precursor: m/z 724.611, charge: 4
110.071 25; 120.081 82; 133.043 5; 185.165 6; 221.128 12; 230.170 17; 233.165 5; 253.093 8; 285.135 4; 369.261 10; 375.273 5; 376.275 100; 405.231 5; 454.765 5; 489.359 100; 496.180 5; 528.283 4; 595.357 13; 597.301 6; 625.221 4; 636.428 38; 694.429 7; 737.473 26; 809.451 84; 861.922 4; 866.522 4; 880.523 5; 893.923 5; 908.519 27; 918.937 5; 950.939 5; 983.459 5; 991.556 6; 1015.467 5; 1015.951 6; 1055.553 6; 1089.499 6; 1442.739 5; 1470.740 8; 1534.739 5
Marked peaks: y1+ +K(+229.16) = 376.275, y2+ +L = 489.359, y3+ +F = 636.428, y4+ +T = 737.473, y5+ +E = 866.522, b3+ +LVR = 369.261, b5+ +PE = 595.357, b6+ +V = 694.429, b7+ +D = 809.451, b7++ = 405.231, b8+ +V = 908.519, b8++ = 454.765, b9+ +M(+15.99) = 1055.553, b9++ = 528.283, b13+ = 1534.739, b15++ +HD = 893.923, b16++ +N = 950.939, b17++ +E = 1015.467, b9-CH4SO+ = 991.556, b13-CH4SO+ = 1470.740, a2+ = 185.165, a8+ = 880.523, internal-HD = 253.093, internal-FH = 285.135, internal-HDNE = 496.180, immonium H = 110.071, immonium F = 120.081, immonium C(cam) = 133.043, whole tag = 230.170
Peptide call: LVRPEVDVM(+15.99)C(+57.02)TAFHDNEETFLK(+229.16)
Estimated probability: 99%
Modified residues: oxidation on M9, carbamidomethylation on C10 and a TMT 6/10/11-plex tag on K22
Chemical formula: C124[13C]4H200N31[15N]O40S2
Theoretical neutral mass: 2894.4146 Da
Share of listed intensity explained: 91%
Backbone bonds with an ion: 14 of 21
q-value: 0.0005
Organism: Homo sapiens
Stretches of unproven order: L1-R3, P4-E5, C10-F13, H14-D15

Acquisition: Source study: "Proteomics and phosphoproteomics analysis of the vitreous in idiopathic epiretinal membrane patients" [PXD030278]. Sample from Homo sapiens. Experimental condition: material: vitreous humor. Peptides were generated by digestion with trypsin. Run on Orbitrap Exploris 480, fragmented with HCD.